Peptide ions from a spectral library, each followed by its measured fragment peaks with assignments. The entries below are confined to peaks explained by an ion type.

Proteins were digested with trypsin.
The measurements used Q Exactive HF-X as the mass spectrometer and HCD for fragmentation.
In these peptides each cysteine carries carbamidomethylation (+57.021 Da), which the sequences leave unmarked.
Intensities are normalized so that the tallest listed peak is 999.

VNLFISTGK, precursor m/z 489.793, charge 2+
```text
> 120.083,263 (immonium F)
> 129.104,173 (y1-18)
> 130.088,106 (y1-17)
> 147.115,139 (y1)
> 186.126,161 (a2)
> 197.094,214 (b2-17)
> 200.142,101 (internal-NL-28)
> 201.126,107 (internal-IS)
> 204.137,173 (y2)
> 214.122,999 (b2)
> 228.137,86 (internal-NL)
> 233.168,100 (internal-LF-28)
> 261.163,125 (internal-LF)
> 305.185,211 (y3)
> 310.179,35 (b3-17)
> 327.209,161 (b3)
> 375.209,54 (internal-NLF)
> 392.219,643 (y4)
> 457.252,42 (b4-17)
> 505.305,682 (y5)
> 652.375,634 (y6)
> 765.461,621 (y7)
> 862.471,100 (y8-17)
> 879.506,392 (y8)
```
Estimated confidence: very strong

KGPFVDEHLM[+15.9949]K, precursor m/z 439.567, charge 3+
```text
> 102.056,59 (immonium E)
> 110.073,303 (immonium H)
> 120.083,190 (immonium F)
> 129.104,999 (y1-18)
> 130.088,169 (y1-17)
> 147.115,305 (y1)
> 169.099,75 (b2-17)
> 230.153,79 (y2-64)
> 272.653,128 (y4^2)
> 294.153,141 (y2)
> 302.154,237 (internal-GPF)
> 328.169,247 (y5-18^2)
> 337.176,100 (y5^2)
> 343.239,73 (y3-64)
> 377.859,74 (y9^3)
> 407.239,165 (y3)
> 413.224,73 (b4-17)
> 418.234,129 (precursor-64^3)
> 430.250,151 (b4)
> 433.891,203 (precursor-17^3)
> 455.731,69 (b8^2)
> 480.297,60 (y4-64)
> 517.758,58 (y8^2)
> 534.285,75 (y9-64^2)
> 544.298,95 (y4)
> 562.798,113 (y10-64^2)
> 566.289,118 (y9^2)
> 594.798,174 (y10^2)
> 644.349,148 (b6)
> 724.373,140 (y6-64)
> 788.371,209 (y6)
> 823.440,95 (y7-64)
> 887.438,183 (y7)
> 970.512,87 (y8-64)
> 1034.514,89 (y8)
```
Estimated confidence: very strong

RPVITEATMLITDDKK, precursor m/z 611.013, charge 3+
```text
> 104.055,585 (immonium M)
> 129.104,769 (y1-18)
> 130.088,297 (y1-17)
> 147.115,617 (y1)
> 244.133,145 (y4-18^2)
> 275.211,356 (y2)
> 384.231,169 (b7^2)
> 390.243,184 (y3)
> 425.748,314 (b8-18^2)
> 434.753,266 (b8^2)
> 491.269,155 (b9-18^2)
> 606.317,805 (y5)
> 696.414,451 (b6)
> 719.403,999 (y6)
> 767.452,411 (b7)
> 832.489,612 (y7)
> 850.490,411 (b8-18)
> 868.500,563 (b8)
> 963.530,272 (y8)
> 999.544,564 (b9)
> 1112.628,228 (b10)
```
Estimated confidence: very strong

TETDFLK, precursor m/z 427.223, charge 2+
```text
> 102.057,83 (immonium E)
> 120.083,756 (immonium F)
> 129.104,290 (y1-18)
> 130.088,227 (y1-17)
> 147.115,455 (y1)
> 203.105,999 (a2)
> 213.090,51 (b2-18)
> 231.100,355 (b2)
> 242.189,41 (y2-18)
> 260.200,225 (y2)
> 364.155,377 (internal-TDF)
> 407.270,214 (y3)
> 418.219,74 (precursor-18^2)
> 477.242,38 (internal-TDFL)
> 522.300,109 (y4)
> 623.348,862 (y5)
> 734.379,102 (y6-18)
> 752.393,256 (y6)
```
Estimated confidence: very strong

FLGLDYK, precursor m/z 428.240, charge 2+
```text
> 120.083,999 (immonium F)
> 129.104,82 (y1-18)
> 130.088,27 (y1-17)
> 136.077,65 (immonium Y)
> 143.120,22 (internal-LG-28)
> 147.115,84 (y1)
> 171.115,37 (internal-LG)
> 233.168,611 (a2)
> 261.163,97 (b2)
> 286.143,141 (internal-GLD)
> 292.169,37 (y2-18)
> 310.180,354 (y2)
> 318.186,19 (b3)
> 399.228,23 (internal-LGLD)
> 425.209,87 (y3)
> 449.209,27 (internal-GLDY)
> 538.296,26 (y4)
> 595.316,616 (y5)
> 708.401,181 (y6)
```
Estimated confidence: very strong